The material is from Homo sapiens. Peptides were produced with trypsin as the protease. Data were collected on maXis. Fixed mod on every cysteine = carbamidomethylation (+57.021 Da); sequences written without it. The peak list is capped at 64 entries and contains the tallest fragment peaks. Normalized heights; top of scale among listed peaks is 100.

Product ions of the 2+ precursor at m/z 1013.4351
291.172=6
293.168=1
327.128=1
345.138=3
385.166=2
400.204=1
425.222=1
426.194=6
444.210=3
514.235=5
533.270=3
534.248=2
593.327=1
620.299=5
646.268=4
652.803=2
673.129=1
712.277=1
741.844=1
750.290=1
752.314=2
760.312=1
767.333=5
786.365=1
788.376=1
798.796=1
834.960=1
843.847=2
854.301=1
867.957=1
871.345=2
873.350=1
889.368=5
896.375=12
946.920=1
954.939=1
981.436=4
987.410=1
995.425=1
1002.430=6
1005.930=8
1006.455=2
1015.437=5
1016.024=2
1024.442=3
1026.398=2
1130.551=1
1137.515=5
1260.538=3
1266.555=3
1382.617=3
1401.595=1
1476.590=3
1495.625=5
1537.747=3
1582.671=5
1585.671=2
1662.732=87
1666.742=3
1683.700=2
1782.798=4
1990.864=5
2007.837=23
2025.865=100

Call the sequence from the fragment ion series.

In neutral form, the 2+ precursor at m/z 1013.4351 has a mass of 2024.856 Da.

y-ion series, C-terminus onward, starting at 19.018 (water plus a proton):
y? 291.172: +272.154 = a gap of unknown composition
y? 533.270: +242.098 = a gap (could be N + Q, in either order)
y? 620.299: +87.029 = S
y? 767.333: +147.034 = M(+15.99)
y? 896.375: +129.042 = E
y? 1024.442: +128.067 = Q
y? 1137.515: +113.073 = L/I
y? 1266.555: +129.040 = E
y? 1495.625: +229.070 = a gap (could be D + N, in either order)
y? 1582.671: +87.046 = S
y? 1782.798: +200.127 = a gap (could be L/I + S, or T + V, in either order)
MH+ minus the last y ion: 243.06 = a gap of unknown composition

Starting from a proton (1.007), the b series reads from the N-terminus:
b? 345.138: +344.131 = a gap of unknown composition
b? 444.210: +99.072 = V
b? 646.268: +202.058 = a gap (could be A + M, or D + S, in either order)
b? 760.312: +114.044 = N
b? 889.368: +129.056 = E

Between the cleavages of b 345.138 and y 1782.798, by the precursor mass: 101.07 = T
Between the cleavages of b 646.268 and y 1495.625, by the precursor mass: 115.02 = D

These steps get as far as [243.06 Da]TVSDNELQEM[+15.9949]S[242.098 Da][272.154 Da], leaving the gaps open. Leu and Ile weigh the same, so both are written L.

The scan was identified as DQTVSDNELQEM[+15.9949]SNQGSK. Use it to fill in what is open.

- DQ: calculated 243.086, observed 243.06
- NQ: calculated 242.102, observed 242.098
- GSK: calculated 272.148, observed 272.154
Its calculated mass is 2024.859 Da, and the precursor gives 2024.856.

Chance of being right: 99%
Fragment ions: 291.172 -> y3, 327.128 -> b3-H2O, 345.138 -> b3, 426.194 -> b4-H2O, 444.210 -> b4, 533.270 -> y5, 620.299 -> y6, 646.268 -> b6, 760.312 -> b7, 767.333 -> y7, 871.345 -> b8-H2O, 889.368 -> b8, 896.375 -> y8, 946.920 -> y17-H2O^2+, 981.436 -> parent-CH4SO^2+, 1002.430 -> b9, 1024.442 -> y9, 1137.515 -> y10, 1266.555 -> y11, 1476.590 -> b13-NH3, 1495.625 -> y13, 1582.671 -> y14, 1782.798 -> y16, 2025.865 -> parent